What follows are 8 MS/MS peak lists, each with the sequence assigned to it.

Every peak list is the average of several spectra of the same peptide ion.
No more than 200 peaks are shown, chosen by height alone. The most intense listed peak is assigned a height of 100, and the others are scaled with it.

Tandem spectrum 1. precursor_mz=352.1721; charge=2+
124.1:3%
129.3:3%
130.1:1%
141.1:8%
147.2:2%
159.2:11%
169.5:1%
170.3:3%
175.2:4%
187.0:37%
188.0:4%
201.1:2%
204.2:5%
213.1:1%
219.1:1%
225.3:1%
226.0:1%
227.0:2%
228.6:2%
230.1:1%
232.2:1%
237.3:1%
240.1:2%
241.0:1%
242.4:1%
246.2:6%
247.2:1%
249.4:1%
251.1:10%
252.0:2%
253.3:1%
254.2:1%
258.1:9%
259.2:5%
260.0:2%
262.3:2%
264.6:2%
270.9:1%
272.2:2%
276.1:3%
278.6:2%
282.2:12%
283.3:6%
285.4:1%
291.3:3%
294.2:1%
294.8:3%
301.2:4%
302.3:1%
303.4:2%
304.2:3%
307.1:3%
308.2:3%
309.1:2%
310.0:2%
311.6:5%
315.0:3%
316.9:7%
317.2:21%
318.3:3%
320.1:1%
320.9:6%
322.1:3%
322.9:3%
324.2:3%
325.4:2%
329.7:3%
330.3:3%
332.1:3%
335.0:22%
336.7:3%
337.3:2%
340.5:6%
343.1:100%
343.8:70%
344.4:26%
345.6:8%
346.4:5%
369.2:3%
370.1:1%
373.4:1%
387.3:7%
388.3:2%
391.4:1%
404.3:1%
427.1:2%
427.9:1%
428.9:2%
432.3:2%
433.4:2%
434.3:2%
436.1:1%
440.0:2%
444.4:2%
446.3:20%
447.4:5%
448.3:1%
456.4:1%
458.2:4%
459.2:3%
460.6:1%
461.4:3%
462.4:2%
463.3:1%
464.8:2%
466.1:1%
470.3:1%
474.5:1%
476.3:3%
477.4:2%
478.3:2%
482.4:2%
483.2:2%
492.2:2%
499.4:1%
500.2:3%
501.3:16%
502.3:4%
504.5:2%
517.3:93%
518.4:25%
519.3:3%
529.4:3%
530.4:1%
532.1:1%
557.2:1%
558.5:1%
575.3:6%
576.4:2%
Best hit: GEAEAAR
P(correct): 0.95
Interpreted peaks: 175.2 y1 | 246.2 y2 | 317.2 y3 | 446.3 y4 | 517.3 y5 | 187.0 b2 | 258.1 b3 | 458.2 b5 | 369.2 b4-18 | 159.2 a2 | 343.1 precursor-18^2 | 370.1 b4-18 M+1 | 447.4 y4 M+1 | 518.4 y5 M+1

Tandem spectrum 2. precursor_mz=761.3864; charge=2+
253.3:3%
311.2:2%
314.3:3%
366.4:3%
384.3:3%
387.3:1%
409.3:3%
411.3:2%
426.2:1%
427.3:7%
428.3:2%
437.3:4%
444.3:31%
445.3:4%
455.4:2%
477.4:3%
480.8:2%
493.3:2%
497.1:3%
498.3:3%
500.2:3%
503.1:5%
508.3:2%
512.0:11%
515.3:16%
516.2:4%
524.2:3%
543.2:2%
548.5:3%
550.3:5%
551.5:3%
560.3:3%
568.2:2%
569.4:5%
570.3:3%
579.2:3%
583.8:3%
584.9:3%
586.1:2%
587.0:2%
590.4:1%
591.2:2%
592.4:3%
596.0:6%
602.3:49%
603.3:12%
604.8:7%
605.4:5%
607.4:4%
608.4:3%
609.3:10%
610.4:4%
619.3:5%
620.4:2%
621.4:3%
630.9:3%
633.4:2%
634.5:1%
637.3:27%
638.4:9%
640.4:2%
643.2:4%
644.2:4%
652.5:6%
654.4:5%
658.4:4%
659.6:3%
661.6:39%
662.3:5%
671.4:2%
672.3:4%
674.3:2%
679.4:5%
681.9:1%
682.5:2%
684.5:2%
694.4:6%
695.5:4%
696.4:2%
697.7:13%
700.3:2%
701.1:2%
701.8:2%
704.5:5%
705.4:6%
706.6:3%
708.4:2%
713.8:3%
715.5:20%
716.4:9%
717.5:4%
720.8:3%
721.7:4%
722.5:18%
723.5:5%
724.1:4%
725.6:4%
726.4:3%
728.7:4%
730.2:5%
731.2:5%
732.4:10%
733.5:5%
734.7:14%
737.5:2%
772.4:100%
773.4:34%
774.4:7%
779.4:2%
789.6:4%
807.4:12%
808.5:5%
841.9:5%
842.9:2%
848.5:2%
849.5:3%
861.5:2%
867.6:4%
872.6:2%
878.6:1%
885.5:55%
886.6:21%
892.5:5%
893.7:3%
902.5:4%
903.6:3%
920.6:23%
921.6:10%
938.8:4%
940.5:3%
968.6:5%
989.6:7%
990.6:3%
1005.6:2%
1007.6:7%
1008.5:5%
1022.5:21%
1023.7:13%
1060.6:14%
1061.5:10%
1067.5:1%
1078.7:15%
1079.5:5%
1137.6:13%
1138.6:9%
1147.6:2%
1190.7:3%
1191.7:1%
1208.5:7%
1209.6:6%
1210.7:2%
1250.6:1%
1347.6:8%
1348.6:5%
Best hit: AEIADHLGLSAPGDR
P(correct): 0.99
Interpreted peaks: 444.3 y4 | 515.3 y5 | 602.3 y6 | 715.5 y7 | 772.4 y8 | 885.5 y9 | 1022.5 y10 | 512.0 y10^2 | 1137.6 y11 | 661.6 y13^2 | 500.2 b5 | 637.3 b6 | 807.4 b8 | 920.6 b9 | 1007.6 b10 | 1078.7 b11 | 1347.6 b14 | 619.3 b6-18 | 732.4 b7-18 | 902.5 b9-18 | 989.6 b10-18 | 1060.6 b11-18 | 609.3 a6 | 445.3 y4 M+1 | 516.2 y5 M+1 | 603.3 y6 M+1 | 620.4 b6-18 M+1 | 638.4 b6 M+1 | 716.4 y7 M+1 | 733.5 b7-18 M+1 | 773.4 y8 M+1 | 808.5 b8 M+1 | 886.6 y9 M+1 | 903.6 b9-18 M+1 | 921.6 b9 M+1 | 990.6 b10-18 M+1 | 1008.5 b10 M+1 | 1061.5 b11-18 M+1 | 1079.5 b11 M+1 | 1138.6 y11 M+1 | 1348.6 b14 M+1

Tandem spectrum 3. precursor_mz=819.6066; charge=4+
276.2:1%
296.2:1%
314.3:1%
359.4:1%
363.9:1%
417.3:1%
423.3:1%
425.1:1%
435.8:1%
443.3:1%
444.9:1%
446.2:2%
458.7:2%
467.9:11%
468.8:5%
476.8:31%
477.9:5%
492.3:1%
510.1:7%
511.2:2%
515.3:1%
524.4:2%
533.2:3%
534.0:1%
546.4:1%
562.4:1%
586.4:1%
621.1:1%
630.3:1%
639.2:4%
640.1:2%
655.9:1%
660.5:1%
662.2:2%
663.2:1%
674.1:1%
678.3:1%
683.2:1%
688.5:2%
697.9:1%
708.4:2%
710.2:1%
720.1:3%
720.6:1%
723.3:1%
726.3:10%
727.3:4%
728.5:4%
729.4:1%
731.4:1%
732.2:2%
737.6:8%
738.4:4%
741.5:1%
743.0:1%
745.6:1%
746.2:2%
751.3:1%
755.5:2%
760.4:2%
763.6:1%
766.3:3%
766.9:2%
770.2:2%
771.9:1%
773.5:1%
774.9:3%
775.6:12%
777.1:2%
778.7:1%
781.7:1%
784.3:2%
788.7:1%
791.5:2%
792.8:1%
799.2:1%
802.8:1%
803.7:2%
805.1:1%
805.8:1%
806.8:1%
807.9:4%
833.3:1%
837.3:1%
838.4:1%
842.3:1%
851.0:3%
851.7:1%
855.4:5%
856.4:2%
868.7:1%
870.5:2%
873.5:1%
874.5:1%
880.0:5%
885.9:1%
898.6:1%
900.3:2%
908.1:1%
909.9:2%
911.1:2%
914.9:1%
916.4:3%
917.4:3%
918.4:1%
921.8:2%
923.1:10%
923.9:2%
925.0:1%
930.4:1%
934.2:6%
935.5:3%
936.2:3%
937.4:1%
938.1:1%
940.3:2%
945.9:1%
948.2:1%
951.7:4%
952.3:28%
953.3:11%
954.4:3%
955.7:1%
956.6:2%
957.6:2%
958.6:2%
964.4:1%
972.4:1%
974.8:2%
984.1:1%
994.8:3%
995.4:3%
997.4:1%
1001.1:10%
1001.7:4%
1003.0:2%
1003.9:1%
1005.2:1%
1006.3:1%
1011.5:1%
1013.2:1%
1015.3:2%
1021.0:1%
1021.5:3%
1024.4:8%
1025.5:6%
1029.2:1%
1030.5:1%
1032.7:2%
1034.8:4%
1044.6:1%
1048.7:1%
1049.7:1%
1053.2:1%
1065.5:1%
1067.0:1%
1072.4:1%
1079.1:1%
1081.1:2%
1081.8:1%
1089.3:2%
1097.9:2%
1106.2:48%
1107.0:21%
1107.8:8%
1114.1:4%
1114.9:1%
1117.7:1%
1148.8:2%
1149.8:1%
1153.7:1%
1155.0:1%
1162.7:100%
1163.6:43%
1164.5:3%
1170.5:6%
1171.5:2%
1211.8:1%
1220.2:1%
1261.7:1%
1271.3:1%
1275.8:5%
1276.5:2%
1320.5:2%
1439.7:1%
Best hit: FDFPDRDDENWLC(+57.02)HSLYLPESESM(+15.99)TR
P(correct): 0.99
Interpreted peaks: 510.1 y4 | 639.2 y5 | 726.3 y6 | 855.4 y7 | 952.3 y8 | 476.8 y8^2 | 533.2 y9^2 | 1024.4 b16^2 | 1106.2 b17^2 | 1162.7 b18^2 | 1275.8 b20^2 | 923.1 b22^3 | 1001.1 b24^3 | 467.9 y8-18^2 | 775.6 b18^3 or b12^2 | 511.2 y4 M+1 | 640.1 y5 M+1 | 727.3 y6 M+1 | 856.4 y7 M+1 | 953.3 y8 M+1

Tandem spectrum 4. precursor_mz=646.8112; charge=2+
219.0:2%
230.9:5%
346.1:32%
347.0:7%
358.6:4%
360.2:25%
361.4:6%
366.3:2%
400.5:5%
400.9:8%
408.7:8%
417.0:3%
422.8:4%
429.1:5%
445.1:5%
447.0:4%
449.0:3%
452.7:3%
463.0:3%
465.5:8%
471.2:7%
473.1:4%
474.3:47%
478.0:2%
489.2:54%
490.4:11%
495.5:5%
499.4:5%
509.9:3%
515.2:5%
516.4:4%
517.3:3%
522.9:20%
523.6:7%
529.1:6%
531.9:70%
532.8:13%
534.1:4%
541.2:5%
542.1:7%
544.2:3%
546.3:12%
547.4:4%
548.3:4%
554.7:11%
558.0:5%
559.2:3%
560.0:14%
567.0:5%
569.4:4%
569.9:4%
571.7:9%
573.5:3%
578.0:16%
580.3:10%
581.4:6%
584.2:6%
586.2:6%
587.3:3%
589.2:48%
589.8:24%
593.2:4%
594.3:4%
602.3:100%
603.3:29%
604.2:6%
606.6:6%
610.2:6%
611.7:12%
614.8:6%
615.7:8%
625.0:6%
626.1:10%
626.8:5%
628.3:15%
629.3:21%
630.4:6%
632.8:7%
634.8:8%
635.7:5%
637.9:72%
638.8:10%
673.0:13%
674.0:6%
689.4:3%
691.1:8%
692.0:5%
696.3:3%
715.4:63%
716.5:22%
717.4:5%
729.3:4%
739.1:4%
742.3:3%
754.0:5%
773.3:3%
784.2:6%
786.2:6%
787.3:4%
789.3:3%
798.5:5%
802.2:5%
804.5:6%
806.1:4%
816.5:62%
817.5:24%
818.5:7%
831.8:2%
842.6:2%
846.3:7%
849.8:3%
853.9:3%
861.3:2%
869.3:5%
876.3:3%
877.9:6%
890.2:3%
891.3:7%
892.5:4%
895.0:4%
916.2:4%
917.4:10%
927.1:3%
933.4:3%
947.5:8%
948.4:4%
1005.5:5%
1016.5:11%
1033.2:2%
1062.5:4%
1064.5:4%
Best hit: DDDMTIIEGKR
P(correct): 0.99
Interpreted peaks: 360.2 y3 | 489.2 y4 | 602.3 y5 | 715.4 y6 | 816.5 y7 | 408.7 y7^2 | 947.5 y8 | 474.3 y8^2 | 1062.5 y9 | 531.9 y9^2 | 589.2 y10^2 | 346.1 b3 | 578.0 b5 | 933.4 b8 | 471.2 y4-18 | 522.9 y9-18^2 | 580.3 y10-18^2 | 560.0 b10^2 or b5-18 | 637.9 precursor-18^2 | 361.4 y3 M+1 | 490.4 y4 M+1 | 603.3 y5 M+1 | 716.5 y6 M+1 | 817.5 y7 M+1 | 948.4 y8 M+1

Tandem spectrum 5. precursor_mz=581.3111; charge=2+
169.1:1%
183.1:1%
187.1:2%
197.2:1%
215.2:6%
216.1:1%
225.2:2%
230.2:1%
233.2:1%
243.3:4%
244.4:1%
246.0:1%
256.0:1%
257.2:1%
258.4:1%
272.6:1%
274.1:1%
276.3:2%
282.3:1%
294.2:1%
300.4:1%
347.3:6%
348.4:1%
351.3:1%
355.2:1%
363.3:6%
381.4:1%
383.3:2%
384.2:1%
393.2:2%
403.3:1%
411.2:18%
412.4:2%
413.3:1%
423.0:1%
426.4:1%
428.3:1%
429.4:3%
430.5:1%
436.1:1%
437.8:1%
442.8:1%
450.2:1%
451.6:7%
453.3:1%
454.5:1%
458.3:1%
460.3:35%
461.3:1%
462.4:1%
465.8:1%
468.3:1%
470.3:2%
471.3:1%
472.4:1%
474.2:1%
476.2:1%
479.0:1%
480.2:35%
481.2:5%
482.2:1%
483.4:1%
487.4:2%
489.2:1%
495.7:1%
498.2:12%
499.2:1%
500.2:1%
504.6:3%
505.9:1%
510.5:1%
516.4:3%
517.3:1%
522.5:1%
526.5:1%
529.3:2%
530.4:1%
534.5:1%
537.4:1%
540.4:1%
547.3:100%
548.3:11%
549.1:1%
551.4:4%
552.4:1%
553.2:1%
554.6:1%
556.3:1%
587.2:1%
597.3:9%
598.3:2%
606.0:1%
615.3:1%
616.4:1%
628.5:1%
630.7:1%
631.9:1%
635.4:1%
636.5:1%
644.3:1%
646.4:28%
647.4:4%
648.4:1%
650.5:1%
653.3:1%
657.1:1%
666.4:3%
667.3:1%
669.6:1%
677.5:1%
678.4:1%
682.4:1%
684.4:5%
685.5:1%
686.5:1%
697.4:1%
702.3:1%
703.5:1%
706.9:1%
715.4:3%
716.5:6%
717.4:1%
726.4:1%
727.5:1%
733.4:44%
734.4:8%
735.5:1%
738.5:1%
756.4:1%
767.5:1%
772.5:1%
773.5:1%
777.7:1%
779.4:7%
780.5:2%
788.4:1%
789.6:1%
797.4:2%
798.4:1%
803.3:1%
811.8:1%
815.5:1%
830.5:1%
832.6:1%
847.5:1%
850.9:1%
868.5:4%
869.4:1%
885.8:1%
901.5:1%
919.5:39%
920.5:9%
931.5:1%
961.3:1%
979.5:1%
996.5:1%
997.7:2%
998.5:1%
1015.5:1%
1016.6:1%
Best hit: EIWSVSLAEK
P(correct): 0.99
Interpreted peaks: 276.3 y2 | 347.3 y3 | 460.3 y4 | 547.3 y5 | 646.4 y6 | 733.4 y7 | 919.5 y8 | 243.3 b2 | 516.4 b4 | 529.3 y5-18 | 715.4 y7-18 | 716.5 y7-17 | 225.2 b2-18 | 411.2 b3-18 | 498.2 b4-18 | 597.3 b5-18 | 684.4 b6-18 | 868.5 b8-18 | 215.2 a2 | 412.4 b3-18 M+1 | 461.3 y4 M+1 | 499.2 b4-18 M+1 | 517.3 b4 M+1 | 530.4 y5-18 M+1 | 548.3 y5 M+1 | 598.3 b5-18 M+1 | 647.4 y6 M+1 | 685.5 b6-18 M+1 | 717.4 y7-17 M+1 | 734.4 y7 M+1 | 869.4 b8-18 M+1 | 920.5 y8 M+1

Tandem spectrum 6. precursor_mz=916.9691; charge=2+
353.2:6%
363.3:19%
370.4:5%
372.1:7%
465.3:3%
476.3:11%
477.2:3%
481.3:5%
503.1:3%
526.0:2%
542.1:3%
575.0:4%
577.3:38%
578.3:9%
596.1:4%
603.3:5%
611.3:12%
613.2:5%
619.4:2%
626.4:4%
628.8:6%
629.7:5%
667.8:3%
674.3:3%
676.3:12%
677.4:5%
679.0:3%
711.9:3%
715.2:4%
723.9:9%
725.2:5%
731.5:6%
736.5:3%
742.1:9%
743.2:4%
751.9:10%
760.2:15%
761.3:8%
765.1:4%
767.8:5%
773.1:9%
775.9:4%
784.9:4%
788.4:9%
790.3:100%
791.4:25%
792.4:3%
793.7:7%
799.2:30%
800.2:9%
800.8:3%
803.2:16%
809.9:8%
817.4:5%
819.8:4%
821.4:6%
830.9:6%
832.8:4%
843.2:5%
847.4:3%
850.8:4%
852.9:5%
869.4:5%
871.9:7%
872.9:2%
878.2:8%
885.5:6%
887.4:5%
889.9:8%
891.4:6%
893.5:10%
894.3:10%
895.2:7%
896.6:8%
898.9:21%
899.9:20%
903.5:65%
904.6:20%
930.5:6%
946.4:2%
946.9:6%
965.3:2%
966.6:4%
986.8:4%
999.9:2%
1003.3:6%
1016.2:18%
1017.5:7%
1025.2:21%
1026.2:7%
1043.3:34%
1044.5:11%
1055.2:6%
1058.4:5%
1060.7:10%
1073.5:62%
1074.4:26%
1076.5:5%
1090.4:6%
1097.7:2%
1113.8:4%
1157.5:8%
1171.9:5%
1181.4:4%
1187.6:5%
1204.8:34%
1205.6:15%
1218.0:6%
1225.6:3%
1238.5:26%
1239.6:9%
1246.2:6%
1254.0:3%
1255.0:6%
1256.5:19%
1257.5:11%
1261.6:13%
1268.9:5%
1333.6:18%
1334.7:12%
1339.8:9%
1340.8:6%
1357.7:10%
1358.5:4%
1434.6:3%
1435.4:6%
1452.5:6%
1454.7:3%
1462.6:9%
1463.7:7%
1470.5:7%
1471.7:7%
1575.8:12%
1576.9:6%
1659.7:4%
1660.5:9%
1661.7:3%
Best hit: EQLEEMGLINVTLSEK
P(correct): 0.99
Interpreted peaks: 363.3 y3 | 476.3 y4 | 577.3 y5 | 676.3 y6 | 790.3 y7 | 903.5 y8 | 1073.5 y10 | 1204.8 y11 | 1333.6 y12 | 1462.6 y13 | 1575.8 y14 | 788.4 y14^2 | 760.2 b6 | 1043.3 b9 | 1157.5 b10 | 1256.5 b11 | 1357.7 b12 | 885.5 y8-18 | 1187.6 y11-17 | 353.2 b3-18 | 611.3 b5-18 | 742.1 b6-18 | 799.2 b7-18 | 1238.5 b11-18 | 477.2 y4 M+1 | 578.3 y5 M+1 | 677.4 y6 M+1 | 761.3 b6 M+1 | 791.4 y7 M+1 | 904.6 y8 M+1 | 1044.5 b9 M+1 | 1074.4 y10 M+1 | 1239.6 b11-18 M+1 | 1257.5 b11 M+1 | 1334.7 y12 M+1 | 1358.5 b12 M+1 | 1463.7 y13 M+1 | 1576.9 y14 M+1

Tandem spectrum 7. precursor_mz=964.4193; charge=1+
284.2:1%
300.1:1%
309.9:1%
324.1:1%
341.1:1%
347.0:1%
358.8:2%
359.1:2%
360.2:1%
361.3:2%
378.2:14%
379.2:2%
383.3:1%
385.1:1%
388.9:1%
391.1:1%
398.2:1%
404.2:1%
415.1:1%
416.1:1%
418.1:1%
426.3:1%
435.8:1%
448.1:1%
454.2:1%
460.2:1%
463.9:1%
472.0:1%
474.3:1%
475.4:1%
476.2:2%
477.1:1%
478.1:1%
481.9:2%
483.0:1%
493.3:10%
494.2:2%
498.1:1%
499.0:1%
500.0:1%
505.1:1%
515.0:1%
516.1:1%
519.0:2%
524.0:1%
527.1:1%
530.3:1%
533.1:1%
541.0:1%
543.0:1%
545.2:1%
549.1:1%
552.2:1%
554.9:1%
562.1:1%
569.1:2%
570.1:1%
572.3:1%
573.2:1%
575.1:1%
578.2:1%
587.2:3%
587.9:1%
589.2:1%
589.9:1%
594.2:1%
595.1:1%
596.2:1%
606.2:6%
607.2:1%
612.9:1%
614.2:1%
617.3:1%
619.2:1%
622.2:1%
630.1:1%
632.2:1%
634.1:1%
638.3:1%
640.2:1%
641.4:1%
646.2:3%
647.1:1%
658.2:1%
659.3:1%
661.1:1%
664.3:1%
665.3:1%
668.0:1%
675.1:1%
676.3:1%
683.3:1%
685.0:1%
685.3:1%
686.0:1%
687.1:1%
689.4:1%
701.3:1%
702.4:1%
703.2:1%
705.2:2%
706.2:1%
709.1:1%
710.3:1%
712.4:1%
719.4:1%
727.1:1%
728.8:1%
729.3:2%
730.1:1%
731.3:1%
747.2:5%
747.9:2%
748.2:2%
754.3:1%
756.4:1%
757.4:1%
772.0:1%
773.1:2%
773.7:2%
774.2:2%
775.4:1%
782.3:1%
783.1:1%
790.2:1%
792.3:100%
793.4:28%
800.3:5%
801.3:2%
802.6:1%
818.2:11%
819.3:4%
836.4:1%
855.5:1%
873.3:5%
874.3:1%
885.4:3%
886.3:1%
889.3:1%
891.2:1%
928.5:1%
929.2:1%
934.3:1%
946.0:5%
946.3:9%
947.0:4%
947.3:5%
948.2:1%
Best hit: GDWLDC(+57.02)AK
P(correct): 0.99
Interpreted peaks: 378.2 y3 | 493.3 y4 | 606.2 y5 | 792.3 y6 | 587.2 b5 | 747.2 b6 | 818.2 b7 | 569.1 b5-18 | 800.3 b7-18 | 946.3 precursor-18 | 379.2 y3 M+1 | 494.2 y4 M+1 | 570.1 b5-18 M+1 | 607.2 y5 M+1 | 793.4 y6 M+1 | 801.3 b7-18 M+1 | 819.3 b7 M+1

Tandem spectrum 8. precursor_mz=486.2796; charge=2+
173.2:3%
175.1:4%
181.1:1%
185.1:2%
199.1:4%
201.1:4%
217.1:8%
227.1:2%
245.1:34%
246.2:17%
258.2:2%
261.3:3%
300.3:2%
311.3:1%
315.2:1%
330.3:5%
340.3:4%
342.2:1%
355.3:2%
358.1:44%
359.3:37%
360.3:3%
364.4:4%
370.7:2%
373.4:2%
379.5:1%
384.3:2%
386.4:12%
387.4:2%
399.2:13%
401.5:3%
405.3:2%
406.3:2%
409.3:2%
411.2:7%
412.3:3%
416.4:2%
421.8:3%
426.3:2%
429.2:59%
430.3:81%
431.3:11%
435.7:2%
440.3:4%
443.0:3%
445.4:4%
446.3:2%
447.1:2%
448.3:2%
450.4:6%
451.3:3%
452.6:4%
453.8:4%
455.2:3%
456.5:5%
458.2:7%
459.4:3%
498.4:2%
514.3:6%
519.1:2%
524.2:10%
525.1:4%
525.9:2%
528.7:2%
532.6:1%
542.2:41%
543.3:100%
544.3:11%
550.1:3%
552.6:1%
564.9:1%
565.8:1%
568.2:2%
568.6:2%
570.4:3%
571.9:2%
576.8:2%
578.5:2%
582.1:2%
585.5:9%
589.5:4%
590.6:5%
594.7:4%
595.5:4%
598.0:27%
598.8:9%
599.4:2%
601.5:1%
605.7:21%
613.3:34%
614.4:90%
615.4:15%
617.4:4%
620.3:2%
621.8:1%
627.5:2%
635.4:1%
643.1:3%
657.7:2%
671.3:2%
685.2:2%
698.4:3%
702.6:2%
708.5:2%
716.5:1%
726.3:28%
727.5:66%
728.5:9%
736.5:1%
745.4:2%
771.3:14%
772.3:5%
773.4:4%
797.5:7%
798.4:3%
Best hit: DELALALAR
P(correct): 0.99
Interpreted peaks: 175.1 y1 | 246.2 y2 | 430.3 y4 | 543.3 y5 | 614.4 y6 | 727.5 y7 | 245.1 b2 | 358.1 b3 | 429.2 b4 | 542.2 b5 | 613.3 b6 | 726.3 b7 | 797.5 b8 | 411.2 b4-18 | 524.2 b5-18 | 217.1 a2 | 431.3 y4 M+1 | 525.1 b5-18 M+1 | 544.3 y5 M+1 | 615.4 y6 M+1 | 728.5 y7 M+1 | 798.4 b8 M+1

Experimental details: The sample comes from Escherichia coli. Precursor fragmentation: CID. Fragment tolerance: 0.5 m/z.